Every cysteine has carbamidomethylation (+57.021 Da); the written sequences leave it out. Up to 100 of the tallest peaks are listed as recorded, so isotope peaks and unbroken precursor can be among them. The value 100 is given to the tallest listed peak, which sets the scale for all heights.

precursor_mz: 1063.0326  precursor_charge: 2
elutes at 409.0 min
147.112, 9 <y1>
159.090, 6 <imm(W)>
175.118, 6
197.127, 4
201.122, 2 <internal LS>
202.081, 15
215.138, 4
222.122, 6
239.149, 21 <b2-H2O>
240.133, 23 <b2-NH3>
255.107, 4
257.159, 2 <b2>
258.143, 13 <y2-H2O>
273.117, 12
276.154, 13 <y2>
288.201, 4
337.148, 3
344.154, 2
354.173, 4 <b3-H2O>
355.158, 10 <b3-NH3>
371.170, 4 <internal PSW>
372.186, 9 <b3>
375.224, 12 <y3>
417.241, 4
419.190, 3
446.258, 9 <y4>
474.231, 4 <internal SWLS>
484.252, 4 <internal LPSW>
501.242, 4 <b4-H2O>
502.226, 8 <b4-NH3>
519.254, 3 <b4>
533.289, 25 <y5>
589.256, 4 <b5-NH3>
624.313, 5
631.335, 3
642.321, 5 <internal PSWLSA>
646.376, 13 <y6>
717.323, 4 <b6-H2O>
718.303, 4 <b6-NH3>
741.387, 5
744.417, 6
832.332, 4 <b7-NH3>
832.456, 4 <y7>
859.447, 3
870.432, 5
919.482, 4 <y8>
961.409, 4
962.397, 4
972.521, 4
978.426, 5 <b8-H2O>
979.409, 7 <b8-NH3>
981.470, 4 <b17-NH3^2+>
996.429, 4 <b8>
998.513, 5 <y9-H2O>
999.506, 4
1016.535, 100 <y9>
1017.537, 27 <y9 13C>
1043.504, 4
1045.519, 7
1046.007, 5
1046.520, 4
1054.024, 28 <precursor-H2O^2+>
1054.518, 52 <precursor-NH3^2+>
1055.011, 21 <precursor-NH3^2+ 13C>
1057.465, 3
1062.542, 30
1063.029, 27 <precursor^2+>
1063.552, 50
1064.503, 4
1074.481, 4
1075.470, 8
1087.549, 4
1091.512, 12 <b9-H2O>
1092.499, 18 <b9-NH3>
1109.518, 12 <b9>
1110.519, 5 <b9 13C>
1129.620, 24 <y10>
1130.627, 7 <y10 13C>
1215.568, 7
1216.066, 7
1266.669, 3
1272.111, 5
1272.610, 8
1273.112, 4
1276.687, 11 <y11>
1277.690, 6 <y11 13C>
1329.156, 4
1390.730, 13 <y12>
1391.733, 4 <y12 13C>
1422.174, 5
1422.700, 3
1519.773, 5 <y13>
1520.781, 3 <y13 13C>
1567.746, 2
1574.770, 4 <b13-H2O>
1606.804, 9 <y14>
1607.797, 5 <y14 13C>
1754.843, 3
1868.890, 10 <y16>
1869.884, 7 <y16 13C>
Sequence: QKDFSENFLPSWLSAVEK (99%)
Formula: C98H145N23O30; Theoretical neutral mass: 2124.0528 Da; Error: -1.0 ppm; Bond coverage: 16 of 17

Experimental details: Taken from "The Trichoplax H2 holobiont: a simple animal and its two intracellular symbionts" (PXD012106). The analysed material came from Trichoplax sp. H2. Conditions of this sample: material: whole animals. Protein digestion was performed with trypsin. The peptide ions were fragmented by HCD; the mass spectrometer was Q Exactive.